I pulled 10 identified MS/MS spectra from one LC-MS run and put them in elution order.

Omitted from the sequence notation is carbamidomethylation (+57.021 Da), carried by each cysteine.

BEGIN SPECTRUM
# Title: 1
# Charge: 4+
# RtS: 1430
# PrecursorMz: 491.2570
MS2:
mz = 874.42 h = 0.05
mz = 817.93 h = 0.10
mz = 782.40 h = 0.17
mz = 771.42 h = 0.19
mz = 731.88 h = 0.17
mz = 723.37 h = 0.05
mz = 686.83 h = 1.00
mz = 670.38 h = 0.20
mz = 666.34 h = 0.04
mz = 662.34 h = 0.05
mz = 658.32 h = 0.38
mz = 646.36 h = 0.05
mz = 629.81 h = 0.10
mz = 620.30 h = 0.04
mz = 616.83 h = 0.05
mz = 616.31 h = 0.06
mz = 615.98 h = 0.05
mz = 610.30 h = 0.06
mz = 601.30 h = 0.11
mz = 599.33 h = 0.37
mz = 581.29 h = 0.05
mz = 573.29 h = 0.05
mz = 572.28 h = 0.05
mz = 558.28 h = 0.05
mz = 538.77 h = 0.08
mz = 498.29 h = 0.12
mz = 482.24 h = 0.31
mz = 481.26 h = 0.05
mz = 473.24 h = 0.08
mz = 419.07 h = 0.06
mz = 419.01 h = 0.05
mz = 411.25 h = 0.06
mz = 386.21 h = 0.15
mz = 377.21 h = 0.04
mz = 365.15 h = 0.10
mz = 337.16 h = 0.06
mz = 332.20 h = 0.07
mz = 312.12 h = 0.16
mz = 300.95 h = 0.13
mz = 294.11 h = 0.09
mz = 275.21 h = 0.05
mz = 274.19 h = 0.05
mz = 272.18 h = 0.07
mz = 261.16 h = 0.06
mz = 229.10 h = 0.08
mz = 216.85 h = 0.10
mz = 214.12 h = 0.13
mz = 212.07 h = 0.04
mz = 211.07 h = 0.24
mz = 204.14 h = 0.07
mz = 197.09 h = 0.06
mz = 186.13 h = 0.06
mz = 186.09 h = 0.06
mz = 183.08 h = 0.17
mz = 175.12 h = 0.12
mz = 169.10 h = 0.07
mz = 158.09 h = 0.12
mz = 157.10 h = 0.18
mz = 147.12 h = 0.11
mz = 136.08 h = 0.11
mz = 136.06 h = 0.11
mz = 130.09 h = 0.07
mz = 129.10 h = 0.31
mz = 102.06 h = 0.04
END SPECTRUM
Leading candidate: VNNATTEEKESLNQEKK [0.99]
Precursor error: +14.6 ppm
Backbone bonds with an ion: 8 of 16
Observed mass: 1960.999 Da
Peaks accounted for:
482.24: b5-H2O
129.10: y1-H2O
731.88: y12 2+
782.40: y13 2+
214.12: b2
147.12: y1
601.30: b6
817.93: y14 2+
130.09: y1-NH3
186.13: a2
197.09: b2-NH3
646.36: y5
275.21: y2
723.37: y12-NH3 2+
102.06: E immonium

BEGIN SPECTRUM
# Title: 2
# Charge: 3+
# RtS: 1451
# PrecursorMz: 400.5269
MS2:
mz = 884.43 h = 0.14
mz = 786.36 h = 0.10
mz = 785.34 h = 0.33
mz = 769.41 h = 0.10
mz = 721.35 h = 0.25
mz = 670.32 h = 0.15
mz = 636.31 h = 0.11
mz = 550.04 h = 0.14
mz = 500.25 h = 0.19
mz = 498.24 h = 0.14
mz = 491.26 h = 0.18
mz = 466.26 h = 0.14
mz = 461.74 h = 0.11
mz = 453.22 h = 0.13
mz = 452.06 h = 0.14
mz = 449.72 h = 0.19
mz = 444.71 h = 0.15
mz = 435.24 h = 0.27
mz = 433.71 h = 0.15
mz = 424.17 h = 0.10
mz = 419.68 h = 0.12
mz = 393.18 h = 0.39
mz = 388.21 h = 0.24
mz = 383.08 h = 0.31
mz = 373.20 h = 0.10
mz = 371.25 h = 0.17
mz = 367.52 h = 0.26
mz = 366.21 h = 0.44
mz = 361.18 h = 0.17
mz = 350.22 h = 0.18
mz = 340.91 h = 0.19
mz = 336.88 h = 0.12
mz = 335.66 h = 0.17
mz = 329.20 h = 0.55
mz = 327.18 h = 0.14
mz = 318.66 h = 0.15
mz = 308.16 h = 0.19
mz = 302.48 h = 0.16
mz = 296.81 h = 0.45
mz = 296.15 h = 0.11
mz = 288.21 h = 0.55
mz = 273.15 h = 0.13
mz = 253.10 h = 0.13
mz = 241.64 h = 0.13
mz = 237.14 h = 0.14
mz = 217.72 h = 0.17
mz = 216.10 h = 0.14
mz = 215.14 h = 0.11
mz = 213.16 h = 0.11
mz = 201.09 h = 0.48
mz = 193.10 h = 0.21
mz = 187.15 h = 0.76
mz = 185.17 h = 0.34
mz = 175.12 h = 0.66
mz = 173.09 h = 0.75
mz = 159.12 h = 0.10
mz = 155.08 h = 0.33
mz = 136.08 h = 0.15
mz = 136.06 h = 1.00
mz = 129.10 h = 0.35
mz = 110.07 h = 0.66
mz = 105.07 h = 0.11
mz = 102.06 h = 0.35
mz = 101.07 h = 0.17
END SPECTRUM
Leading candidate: AETLDGM[+15.9949]HPGR [0.99]
Precursor error: +15.6 ppm
Backbone bonds with an ion: 7 of 10
Observed mass: 1198.559 Da
Peaks accounted for:
173.09: a2
175.12: y1
110.07: H immonium
329.20: y3
201.09: b2
393.18: y7 2+
102.06: E immonium
785.34: y7
721.35: y7-CH4SO
449.72: y8 2+
500.25: y9 2+
335.66: y6 2+
361.18: y7-CH4SO 2+
670.32: y6
466.26: y4

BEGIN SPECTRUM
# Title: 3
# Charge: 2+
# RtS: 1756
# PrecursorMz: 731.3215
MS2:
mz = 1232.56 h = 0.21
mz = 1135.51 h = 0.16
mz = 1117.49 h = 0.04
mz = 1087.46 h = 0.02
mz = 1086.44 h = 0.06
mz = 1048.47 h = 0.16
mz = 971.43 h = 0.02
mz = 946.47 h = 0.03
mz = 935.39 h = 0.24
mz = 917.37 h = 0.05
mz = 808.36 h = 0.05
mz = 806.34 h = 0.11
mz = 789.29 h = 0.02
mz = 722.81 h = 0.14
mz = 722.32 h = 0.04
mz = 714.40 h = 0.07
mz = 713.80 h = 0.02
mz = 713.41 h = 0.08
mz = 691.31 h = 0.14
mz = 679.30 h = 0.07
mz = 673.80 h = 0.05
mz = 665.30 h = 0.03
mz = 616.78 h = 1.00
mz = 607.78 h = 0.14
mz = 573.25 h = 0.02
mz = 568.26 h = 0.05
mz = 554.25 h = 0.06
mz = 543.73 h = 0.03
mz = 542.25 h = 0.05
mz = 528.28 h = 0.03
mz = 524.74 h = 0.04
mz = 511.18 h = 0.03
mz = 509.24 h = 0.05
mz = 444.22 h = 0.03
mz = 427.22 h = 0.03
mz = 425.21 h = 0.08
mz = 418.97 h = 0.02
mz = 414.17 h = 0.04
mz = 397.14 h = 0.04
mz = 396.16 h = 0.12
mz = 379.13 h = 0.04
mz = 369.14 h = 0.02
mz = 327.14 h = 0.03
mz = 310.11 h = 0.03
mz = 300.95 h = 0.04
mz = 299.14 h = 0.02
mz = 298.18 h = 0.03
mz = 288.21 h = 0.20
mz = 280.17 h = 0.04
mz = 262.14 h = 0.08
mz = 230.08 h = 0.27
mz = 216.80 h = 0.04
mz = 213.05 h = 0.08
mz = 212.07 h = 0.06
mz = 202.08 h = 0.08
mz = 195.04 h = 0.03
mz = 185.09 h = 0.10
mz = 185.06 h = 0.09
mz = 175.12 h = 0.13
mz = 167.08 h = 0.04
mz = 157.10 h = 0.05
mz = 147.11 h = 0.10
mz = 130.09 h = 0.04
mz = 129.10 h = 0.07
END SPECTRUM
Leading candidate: DNPSIEDHEYDK [0.99]
Precursor error: +15.6 ppm
Backbone bonds with an ion: 11 of 11
Observed mass: 1460.628 Da
Peaks accounted for:
616.78: y10 2+
230.08: b2
935.39: y7
1232.56: y10
1048.47: y8
1135.51: y9
607.78: y10-H2O 2+
722.81: prec-NH3 2+
691.31: y5
396.16: b4-H2O
806.34: y6
185.09: int PS
147.11: y1
202.08: a2
425.21: y3
262.14: y2
213.05: b2-NH3
129.10: y1-H2O
212.07: b2-H2O
554.25: y4
157.10: int PS-CO
673.80: y11 2+
917.37: y7-H2O
509.24: b5-H2O
568.26: y9 2+
542.25: int PSIED
414.17: b4
280.17: int PSI-H2O
722.32: prec-H2O 2+
397.14: b4-NH3
524.74: y8 2+
167.08: int PS-H2O
1117.49: y9-H2O
130.09: y1-NH3
327.14: b3
427.22: int PSIE
310.11: b3-NH3
298.18: int PSI
511.18: int EDHE
665.30: y11-NH3 2+
299.14: a3

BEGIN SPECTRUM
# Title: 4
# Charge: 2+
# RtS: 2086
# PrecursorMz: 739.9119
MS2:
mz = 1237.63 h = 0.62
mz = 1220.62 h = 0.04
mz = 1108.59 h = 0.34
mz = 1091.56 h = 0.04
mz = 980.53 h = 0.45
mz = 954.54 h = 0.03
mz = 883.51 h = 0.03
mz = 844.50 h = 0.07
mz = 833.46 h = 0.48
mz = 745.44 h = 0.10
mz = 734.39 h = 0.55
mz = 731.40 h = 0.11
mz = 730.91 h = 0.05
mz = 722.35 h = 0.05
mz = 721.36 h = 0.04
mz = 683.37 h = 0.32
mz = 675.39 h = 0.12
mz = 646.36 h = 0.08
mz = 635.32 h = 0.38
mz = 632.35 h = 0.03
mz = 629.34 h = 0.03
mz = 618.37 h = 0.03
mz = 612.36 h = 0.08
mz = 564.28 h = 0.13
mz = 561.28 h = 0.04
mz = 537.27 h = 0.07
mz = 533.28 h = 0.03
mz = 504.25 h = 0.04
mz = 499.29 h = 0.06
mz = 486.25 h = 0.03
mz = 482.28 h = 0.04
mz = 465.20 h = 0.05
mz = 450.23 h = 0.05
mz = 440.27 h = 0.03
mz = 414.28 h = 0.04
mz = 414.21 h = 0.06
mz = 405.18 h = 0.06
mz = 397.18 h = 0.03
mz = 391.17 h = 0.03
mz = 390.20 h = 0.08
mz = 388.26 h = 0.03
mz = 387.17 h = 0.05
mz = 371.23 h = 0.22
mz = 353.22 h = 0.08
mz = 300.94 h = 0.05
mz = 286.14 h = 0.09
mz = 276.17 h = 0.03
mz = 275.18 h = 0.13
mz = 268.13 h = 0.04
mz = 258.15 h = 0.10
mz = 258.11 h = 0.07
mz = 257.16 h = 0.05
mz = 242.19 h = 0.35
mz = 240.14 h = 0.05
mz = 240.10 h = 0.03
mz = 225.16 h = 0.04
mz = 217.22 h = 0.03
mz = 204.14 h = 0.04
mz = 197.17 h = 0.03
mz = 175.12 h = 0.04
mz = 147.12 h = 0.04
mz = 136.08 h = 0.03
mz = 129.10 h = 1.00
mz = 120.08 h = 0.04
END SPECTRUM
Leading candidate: LKEQFVVANSSTR [0.99]
Precursor error: +13.8 ppm
Backbone bonds with an ion: 11 of 12
Observed mass: 1477.809 Da
Peaks accounted for:
1237.63: y11
734.39: y7
833.46: y8
980.53: y9
635.32: y6
242.19: b2
1108.59: y10
683.37: y12 2+
371.23: b3
564.28: y5
731.40: prec-NH3 2+
258.15: int KE
745.44: b6
646.36: b5
353.22: b3-H2O
258.11: int EQ
844.50: b7
499.29: b4
405.18: int EQF
450.23: y4
240.14: int KE-H2O
730.91: prec-H2O 2+
387.17: int EQF-H2O
1091.56: y10-NH3
120.08: F immonium
175.12: y1
1220.62: y11-NH3
504.25: int EQFV
225.16: b2-NH3
276.17: y2
629.34: b5-NH3
240.10: int EQ-H2O
533.28: int KEQF
618.37: a5

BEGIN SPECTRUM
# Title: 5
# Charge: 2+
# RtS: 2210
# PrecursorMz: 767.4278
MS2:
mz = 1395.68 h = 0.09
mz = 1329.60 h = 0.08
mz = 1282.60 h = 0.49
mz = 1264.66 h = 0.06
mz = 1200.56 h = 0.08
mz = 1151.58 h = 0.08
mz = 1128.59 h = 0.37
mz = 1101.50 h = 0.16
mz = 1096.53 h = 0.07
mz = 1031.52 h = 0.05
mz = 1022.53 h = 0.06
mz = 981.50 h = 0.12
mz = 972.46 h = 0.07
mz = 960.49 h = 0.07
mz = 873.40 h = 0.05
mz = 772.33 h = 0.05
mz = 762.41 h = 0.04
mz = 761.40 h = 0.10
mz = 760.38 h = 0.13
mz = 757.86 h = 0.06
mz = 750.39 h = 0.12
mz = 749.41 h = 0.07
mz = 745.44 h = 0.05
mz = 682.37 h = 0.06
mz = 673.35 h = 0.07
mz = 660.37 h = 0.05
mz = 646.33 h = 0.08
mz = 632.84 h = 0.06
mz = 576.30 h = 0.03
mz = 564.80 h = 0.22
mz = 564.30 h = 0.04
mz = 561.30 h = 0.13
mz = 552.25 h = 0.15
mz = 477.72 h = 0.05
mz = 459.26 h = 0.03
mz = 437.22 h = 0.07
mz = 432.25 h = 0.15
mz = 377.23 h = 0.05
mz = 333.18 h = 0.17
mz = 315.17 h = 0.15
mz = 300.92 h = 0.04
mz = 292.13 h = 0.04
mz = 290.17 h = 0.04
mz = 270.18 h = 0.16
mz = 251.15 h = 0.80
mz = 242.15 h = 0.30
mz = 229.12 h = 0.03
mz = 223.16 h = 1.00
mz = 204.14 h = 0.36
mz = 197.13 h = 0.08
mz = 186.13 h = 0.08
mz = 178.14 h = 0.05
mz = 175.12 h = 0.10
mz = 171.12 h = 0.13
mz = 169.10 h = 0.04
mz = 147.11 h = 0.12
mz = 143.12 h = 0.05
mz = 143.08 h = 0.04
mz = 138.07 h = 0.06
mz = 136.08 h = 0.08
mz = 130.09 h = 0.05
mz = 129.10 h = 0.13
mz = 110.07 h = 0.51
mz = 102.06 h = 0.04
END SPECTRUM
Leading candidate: AVVIENYGGKDQLK [0.90]
Precursor error: +13.8 ppm
Backbone bonds with an ion: 6 of 13
Observed mass: 1532.841 Da
Peaks accounted for:
1128.59: b11-H2O
564.80: b11-H2O 2+
270.18: b3
171.12: b2
129.10: y1-H2O
147.11: y1
136.08: Y immonium
1151.58: y10
682.37: y12 2+
1022.53: y9
632.84: y11 2+
1264.66: y11
143.12: a2
130.09: y1-NH3
745.44: y7
102.06: E immonium
576.30: y10 2+
Probable second peptide in the scan: HIGEDGYTVEVEGK [z=2] - y2 204.14, b2 251.15, y3 333.18, y4 432.25, b4 437.22, b5 552.25, y5 561.30, y6 660.37, b7 772.33, y9 981.50, y10 1096.53, b10 1101.50, b11 1200.56, y12 1282.60, y13 1395.68

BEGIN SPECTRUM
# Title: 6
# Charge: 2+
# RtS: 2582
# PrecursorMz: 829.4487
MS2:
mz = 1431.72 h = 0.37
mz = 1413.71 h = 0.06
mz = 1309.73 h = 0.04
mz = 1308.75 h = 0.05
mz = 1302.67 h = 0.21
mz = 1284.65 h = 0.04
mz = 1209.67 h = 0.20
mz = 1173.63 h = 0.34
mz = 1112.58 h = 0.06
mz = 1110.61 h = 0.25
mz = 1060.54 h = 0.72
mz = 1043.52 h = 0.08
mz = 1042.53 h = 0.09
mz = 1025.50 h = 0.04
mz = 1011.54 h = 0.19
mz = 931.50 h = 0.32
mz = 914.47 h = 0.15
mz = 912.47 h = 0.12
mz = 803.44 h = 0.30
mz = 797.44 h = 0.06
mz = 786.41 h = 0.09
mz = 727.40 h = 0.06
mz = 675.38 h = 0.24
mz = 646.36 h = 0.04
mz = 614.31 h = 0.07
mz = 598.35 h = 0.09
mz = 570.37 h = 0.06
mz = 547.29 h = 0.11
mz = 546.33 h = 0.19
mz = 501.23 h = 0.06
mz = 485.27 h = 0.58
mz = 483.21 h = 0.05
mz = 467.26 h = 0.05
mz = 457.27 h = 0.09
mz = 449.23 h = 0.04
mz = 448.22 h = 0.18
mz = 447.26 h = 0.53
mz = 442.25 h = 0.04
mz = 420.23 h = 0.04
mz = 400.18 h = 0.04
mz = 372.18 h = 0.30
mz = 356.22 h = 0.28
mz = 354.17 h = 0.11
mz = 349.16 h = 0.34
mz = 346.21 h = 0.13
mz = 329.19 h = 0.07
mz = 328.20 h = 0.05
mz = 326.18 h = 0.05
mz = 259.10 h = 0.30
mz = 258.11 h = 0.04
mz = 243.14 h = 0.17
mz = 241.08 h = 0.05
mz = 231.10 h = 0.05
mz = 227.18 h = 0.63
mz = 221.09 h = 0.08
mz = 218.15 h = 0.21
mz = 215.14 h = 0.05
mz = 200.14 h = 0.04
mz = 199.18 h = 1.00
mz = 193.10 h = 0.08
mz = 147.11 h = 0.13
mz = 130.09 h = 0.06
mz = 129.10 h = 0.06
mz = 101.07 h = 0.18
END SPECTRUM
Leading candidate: LIEEIEQQEVTQAK [0.99]
Precursor error: +15.6 ppm
Backbone bonds with an ion: 12 of 13
Observed mass: 1656.883 Da
Peaks accounted for:
199.18: a2
1060.54: y9
227.18: b2
485.27: b4
447.26: y4
1431.72: y12
1173.63: y10
931.50: y8
803.44: y7
372.18: int IEE
259.10: int EE
356.22: b3
675.38: y6
1302.67: y11
218.15: y2
546.33: y5
101.07: Q immonium
243.14: int IE
914.47: y8-NH3
147.11: y1
346.21: y3
354.17: int IEE-H2O
598.35: b5
786.41: y7-NH3
457.27: a4
1042.53: y9-H2O
1043.52: y9-NH3
329.19: y3-NH3
727.40: b6
129.10: y1-H2O
1413.71: y12-H2O
501.23: int EEIE
130.09: y1-NH3
215.14: int IE-CO
467.26: b4-H2O
328.20: y3-H2O
241.08: int EE-H2O
231.10: int EE-CO
258.11: int EQ
1284.65: y11-H2O
200.14: y2-H2O
Probable second peptide in the scan: GYQVVVVDNLQTGHK [z=2] - b2 221.09, b3 349.16, y4 442.25, b5 547.29, b6 646.36, y7 797.44, y8 912.47, y9 1011.54, y10 1110.61, y11 1209.67

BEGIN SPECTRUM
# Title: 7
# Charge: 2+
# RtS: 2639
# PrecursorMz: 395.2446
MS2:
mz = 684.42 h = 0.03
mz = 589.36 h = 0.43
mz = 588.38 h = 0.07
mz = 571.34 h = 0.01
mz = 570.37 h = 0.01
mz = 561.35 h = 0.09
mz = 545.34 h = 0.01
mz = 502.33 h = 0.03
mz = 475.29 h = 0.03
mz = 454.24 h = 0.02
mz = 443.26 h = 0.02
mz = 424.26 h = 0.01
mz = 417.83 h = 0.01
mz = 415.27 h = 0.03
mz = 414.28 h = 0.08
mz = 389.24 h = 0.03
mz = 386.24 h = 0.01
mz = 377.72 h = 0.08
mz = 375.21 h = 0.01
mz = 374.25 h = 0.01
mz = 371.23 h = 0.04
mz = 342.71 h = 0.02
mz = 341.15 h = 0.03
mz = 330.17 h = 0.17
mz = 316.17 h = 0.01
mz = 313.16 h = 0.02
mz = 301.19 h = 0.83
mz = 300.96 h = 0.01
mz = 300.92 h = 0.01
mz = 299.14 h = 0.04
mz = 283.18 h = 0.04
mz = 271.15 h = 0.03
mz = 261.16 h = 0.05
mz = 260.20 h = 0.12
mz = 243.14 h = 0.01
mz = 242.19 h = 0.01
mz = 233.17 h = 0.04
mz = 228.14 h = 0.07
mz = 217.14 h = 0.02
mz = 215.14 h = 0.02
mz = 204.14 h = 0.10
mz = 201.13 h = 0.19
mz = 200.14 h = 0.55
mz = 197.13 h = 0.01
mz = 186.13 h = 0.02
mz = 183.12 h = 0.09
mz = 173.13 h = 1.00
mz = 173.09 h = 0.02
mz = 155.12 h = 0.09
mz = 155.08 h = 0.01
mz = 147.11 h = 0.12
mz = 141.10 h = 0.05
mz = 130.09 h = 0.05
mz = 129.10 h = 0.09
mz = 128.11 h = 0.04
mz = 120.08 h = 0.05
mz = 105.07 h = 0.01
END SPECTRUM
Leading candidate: SISLEIK [0.99]
Precursor error: +13.0 ppm
Backbone bonds with an ion: 5 of 6
Observed mass: 788.475 Da
Peaks accounted for:
173.13: a2
589.36: y5
201.13: b2
330.17: int SLE
260.20: y2
147.11: y1
183.12: b2-H2O
129.10: y1-H2O
130.09: y1-NH3
371.23: y3-H2O
389.24: y3
502.33: y4
443.26: int ISLE
215.14: int LE-CO
243.14: int LE
242.19: y2-H2O
386.24: prec-H2O 2+
Probable second peptide in the scan: NIFIPGK [z=2] - y2 204.14, b2 228.14, y3 301.19, b3 375.21, y4 414.28, y5 561.35

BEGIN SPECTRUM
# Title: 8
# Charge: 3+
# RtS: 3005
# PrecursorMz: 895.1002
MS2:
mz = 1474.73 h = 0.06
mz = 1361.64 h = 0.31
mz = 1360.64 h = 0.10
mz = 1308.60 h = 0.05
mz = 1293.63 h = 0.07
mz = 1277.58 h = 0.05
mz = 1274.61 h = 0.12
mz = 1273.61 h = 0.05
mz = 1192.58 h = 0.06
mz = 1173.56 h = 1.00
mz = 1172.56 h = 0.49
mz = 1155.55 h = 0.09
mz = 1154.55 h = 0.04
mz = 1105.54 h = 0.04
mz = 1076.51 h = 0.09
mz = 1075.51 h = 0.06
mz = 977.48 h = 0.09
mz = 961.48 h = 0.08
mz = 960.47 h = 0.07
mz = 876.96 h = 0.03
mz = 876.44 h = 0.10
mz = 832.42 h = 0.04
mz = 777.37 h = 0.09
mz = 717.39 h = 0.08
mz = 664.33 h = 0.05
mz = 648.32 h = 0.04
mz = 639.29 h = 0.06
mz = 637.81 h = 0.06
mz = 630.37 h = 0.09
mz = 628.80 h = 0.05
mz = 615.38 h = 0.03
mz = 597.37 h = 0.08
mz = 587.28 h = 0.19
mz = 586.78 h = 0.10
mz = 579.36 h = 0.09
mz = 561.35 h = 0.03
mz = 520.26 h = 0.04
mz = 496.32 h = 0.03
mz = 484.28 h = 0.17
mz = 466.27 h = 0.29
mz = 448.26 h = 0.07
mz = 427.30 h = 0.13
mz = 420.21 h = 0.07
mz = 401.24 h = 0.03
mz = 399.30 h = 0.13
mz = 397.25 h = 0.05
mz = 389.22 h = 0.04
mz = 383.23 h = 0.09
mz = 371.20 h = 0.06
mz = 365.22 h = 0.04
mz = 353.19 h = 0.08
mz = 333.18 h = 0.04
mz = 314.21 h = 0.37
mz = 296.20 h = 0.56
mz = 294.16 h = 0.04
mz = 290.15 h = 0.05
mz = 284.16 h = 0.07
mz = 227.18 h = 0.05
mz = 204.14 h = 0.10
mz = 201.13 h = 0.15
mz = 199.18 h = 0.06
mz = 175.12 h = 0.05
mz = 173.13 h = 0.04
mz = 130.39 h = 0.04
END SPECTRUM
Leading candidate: VGHPICPNDGTEITSQTVEQMVDR [0.90]
Precursor error: +15.3 ppm
Backbone bonds with an ion: 14 of 23
Observed mass: 2682.279 Da
Peaks accounted for:
876.44: y7
777.37: y6
977.48: y8
1293.63: y11
1192.58: y10
639.29: b12 2+
664.33: b6
1277.58: b12
290.15: y2
175.12: y1
294.16: b3
648.32: y5
520.26: y4
389.22: y3
1105.54: y9

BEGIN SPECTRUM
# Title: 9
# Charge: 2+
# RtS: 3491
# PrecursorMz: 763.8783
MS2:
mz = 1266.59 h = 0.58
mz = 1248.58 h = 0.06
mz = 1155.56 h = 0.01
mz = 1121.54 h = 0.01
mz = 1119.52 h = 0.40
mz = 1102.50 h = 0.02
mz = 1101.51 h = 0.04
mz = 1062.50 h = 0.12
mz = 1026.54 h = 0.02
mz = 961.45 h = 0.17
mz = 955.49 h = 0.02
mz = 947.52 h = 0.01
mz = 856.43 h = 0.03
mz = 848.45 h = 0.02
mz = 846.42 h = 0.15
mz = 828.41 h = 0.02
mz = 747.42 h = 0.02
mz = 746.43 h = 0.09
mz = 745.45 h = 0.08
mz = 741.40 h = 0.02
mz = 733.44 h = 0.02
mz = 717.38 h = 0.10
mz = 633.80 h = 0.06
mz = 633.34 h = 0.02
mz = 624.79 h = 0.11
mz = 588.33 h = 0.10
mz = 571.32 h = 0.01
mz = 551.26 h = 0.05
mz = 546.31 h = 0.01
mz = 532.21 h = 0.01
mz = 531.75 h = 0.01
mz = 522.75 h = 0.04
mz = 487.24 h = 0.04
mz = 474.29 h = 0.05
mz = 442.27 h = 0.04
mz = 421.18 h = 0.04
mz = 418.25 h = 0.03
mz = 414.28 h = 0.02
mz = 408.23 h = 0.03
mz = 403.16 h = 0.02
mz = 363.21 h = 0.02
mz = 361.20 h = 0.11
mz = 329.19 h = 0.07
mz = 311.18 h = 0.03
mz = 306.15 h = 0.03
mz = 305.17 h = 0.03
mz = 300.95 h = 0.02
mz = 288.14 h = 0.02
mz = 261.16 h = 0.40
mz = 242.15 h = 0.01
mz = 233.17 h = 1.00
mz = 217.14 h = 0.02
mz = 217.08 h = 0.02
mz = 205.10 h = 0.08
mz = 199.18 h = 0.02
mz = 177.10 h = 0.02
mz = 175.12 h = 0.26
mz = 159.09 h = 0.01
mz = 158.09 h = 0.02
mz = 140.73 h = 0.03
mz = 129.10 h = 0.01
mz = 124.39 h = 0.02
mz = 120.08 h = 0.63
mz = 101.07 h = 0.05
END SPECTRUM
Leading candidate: FIFGTDEENLWR [0.99]
Precursor error: +14.3 ppm
Backbone bonds with an ion: 10 of 11
Observed mass: 1525.742 Da
Peaks accounted for:
233.17: a2
120.08: F immonium
1266.59: y10
261.16: b2
1119.52: y9
175.12: y1
961.45: y7
846.42: y6
1062.50: y8
361.20: y2
624.79: y10-H2O 2+
717.38: y5
588.33: y4
205.10: int FG
633.80: y10 2+
1248.58: y10-H2O
551.26: y9-H2O 2+
474.29: y3
1101.51: y9-H2O
522.75: y8-H2O 2+
421.18: int FGTD
306.15: int FGT
408.23: b3
158.09: y1-NH3
1102.50: y9-NH3
288.14: int FGT-H2O
177.10: int FG-CO
217.08: int TD
828.41: y6-H2O
531.75: y8 2+
159.09: W immonium

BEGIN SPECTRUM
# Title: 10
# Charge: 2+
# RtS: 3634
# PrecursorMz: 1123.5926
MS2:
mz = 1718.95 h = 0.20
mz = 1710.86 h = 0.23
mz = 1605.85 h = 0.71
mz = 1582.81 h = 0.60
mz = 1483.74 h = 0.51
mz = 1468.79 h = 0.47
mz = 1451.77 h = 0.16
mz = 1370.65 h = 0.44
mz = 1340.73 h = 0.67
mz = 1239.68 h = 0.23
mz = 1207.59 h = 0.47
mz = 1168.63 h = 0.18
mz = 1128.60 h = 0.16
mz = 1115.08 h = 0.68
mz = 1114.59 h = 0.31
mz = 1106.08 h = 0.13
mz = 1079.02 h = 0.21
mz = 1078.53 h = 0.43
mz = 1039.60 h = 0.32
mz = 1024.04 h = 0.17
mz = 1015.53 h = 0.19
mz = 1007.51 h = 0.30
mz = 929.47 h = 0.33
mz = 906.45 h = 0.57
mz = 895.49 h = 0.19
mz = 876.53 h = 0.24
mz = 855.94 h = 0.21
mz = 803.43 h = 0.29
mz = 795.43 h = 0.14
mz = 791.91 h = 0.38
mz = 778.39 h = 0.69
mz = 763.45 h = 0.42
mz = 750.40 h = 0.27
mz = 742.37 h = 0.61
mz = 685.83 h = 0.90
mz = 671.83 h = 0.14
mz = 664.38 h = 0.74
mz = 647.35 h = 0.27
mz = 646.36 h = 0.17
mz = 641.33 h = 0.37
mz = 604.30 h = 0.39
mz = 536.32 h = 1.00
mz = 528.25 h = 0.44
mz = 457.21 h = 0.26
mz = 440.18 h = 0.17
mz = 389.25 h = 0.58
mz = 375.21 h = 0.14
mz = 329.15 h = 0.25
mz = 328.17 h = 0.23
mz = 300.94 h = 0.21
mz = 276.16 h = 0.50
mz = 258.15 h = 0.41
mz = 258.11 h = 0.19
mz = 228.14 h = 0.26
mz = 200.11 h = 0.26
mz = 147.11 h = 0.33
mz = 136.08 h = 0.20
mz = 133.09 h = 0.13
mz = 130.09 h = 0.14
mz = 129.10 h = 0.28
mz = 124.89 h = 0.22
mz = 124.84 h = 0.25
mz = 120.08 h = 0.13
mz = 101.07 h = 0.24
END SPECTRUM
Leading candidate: AQQEALHQTAEYLVQFIEK [0.99]
Precursor error: +14.6 ppm
Backbone bonds with an ion: 17 of 18
Observed mass: 2245.171 Da
Peaks accounted for:
536.32: y4
685.83: b12 2+
664.38: y5
1605.85: y13
778.39: b7
1115.08: prec-NH3 2+
1340.73: y11
742.37: b13 2+
1582.81: b14
389.25: y3
906.45: b8
1483.74: b13
276.16: y2
1468.79: y12
1207.59: b11
1370.65: b12
528.25: b5
763.45: y6
258.15: y2-H2O
604.30: b11 2+
791.91: b14 2+
641.33: b6
929.47: b16 2+
147.11: y1
1039.60: y8
1114.59: prec-H2O 2+
1007.51: b9
803.43: y13 2+
129.10: y1-H2O
647.35: y5-NH3
750.40: a7
228.14: int VQ
200.11: b2
457.21: b4
329.15: int QEA
876.53: y7
101.07: Q immonium
1710.86: b15
1239.68: y10
328.17: b3
855.94: b15 2+
136.08: Y immonium
895.49: y15 2+
258.11: int QE
1015.53: y17-NH3 2+
1168.63: y9
440.18: b4-NH3
1024.04: y17 2+
646.36: y5-H2O
1451.77: y12-NH3
130.09: y1-NH3
375.21: int VQF
120.08: F immonium

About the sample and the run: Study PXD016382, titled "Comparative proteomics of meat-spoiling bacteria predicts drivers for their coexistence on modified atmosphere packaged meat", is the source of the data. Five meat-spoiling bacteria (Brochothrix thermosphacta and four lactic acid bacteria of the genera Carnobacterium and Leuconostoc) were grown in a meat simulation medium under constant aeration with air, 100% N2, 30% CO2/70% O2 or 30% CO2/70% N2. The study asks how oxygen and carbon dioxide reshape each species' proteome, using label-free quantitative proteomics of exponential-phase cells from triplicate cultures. Sample conditions: material: bacterial cells; medium: meat simulation medium; time: exponential growth phase. Proteolysis was carried out with trypsin. MS/MS on Q Exactive HF-X, fragmentation by HCD.